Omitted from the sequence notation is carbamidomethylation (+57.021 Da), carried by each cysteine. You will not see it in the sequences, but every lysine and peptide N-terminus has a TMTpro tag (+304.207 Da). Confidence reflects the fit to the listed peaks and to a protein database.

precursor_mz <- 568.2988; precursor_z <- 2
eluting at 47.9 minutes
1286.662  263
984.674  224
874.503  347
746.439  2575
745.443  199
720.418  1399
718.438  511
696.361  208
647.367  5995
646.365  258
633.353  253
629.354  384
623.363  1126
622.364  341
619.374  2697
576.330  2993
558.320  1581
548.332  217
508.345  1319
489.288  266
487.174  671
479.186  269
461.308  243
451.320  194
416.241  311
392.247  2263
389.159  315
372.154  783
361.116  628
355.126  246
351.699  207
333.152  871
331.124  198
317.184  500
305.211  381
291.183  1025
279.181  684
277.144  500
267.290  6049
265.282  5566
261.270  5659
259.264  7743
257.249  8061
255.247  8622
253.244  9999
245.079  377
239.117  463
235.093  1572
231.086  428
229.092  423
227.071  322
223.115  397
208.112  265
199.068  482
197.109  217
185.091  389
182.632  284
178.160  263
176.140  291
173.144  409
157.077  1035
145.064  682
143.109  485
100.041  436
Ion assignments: y2-NH3 at 245.079, y3-H2O at 372.154, b1 at 392.247, a2 at 461.308, a3 at 548.332, b3-H2O at 558.320, b3 at 576.330, a4 at 619.374, b4-H2O at 629.354, b4 at 647.367, a5 at 718.438, b5 at 746.439, b6 at 874.503
Suggested sequence: SPSAVQQD
ID confidence: very likely, 95%
Alternative assignments: n/a
Elemental formula: C41[13C]7H79N11[15N]2O18
Calculated monoisotopic mass: 1134.5842 Da
Share of listed intensity explained: 22%
Bonds covered: 5 of 7
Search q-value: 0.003
Source protein: Ubiquitin-like modifier-activating enzyme 1 (Uba1, G3IBG3)
Protein positions: 369-376
Taxon: Cricetulus griseus
Measured neutral mass: 1134.583 Da
Peptide ends: one end was not made by the enzyme
Stretches of unproven order: P2-S3, Q7-D8

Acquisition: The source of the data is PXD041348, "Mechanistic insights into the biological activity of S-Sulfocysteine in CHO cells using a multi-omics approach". Derived from Cricetulus griseus. Recorded for this sample: run type: fraction series; strain: CHO-K1 GS; material: cells; extract: tryptic peptides, high pH reversed-phase fraction; fraction: fraction 1. The protease here was trypsin. The instrument was timsTOF Pro.